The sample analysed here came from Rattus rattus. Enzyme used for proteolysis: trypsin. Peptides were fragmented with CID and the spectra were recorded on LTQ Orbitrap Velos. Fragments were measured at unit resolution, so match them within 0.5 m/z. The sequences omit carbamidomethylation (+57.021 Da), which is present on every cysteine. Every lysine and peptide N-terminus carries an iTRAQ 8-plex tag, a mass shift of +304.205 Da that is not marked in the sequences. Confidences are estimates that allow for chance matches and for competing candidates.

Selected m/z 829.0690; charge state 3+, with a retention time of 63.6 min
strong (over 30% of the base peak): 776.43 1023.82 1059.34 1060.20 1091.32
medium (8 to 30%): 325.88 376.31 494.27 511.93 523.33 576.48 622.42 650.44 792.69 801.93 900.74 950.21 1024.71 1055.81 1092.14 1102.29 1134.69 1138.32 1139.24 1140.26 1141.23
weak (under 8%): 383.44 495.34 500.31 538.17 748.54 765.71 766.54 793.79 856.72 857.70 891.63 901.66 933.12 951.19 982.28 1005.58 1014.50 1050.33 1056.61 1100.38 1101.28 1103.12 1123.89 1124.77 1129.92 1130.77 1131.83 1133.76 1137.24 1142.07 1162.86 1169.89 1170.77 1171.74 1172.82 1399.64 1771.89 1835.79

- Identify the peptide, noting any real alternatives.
  AFVSM(+15.99)VYSEEGAEDRTFAR
Match confidence: near certain

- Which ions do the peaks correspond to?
  511.93	y9²⁺
376.31	b1
325.88	y5²⁺
1055.81	y18²⁺
523.33	b2
576.48	y10²⁺
622.42	b3
650.44	y5
1134.69	y10-NH3
494.27	y4
1005.58	y9-NH3
982.28	y17²⁺
856.72	b5
383.44	y6²⁺
748.54	y6-NH3
1835.79	b14

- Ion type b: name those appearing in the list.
  b1, b2, b3, b5 and b14.

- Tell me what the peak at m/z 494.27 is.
  Assignment for m/z 494.27: y4, i.e. the last 4 residues (TFAR), charge 1+.